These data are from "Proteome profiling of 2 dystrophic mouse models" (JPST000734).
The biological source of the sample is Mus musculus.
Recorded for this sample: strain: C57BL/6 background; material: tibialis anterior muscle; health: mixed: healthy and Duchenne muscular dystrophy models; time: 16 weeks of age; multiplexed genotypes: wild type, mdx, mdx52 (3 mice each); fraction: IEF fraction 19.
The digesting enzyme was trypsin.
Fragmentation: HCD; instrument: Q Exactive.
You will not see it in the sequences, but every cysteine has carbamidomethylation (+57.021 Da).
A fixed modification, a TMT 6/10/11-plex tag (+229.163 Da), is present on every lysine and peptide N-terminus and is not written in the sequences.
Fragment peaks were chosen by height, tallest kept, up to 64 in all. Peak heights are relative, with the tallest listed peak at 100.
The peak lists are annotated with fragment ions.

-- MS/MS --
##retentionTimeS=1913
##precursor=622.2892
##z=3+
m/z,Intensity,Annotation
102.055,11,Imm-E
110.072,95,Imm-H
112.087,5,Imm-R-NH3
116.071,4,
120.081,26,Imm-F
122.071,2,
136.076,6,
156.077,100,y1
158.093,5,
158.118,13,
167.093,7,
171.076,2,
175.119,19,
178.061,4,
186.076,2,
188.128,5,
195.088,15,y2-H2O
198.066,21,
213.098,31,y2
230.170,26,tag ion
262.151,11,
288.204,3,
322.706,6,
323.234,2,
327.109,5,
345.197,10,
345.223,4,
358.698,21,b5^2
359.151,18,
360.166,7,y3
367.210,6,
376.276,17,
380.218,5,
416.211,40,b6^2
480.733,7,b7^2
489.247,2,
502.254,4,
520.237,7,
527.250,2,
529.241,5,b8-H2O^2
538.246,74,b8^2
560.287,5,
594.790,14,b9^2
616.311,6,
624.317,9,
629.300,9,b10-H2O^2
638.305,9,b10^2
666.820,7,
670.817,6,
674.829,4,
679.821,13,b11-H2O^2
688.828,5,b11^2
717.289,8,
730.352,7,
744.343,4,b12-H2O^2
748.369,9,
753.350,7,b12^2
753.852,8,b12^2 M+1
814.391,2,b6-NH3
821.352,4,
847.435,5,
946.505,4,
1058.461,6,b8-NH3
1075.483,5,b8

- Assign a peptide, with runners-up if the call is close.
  {"ASRGDDEDISTEFGH": 0.99}

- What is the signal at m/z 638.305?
  The ion at m/z 638.305 is b10^2, corresponding to the first 10 residues (ASRGDDEDIS), charge 2+.

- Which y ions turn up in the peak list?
  y1, y2 and y3.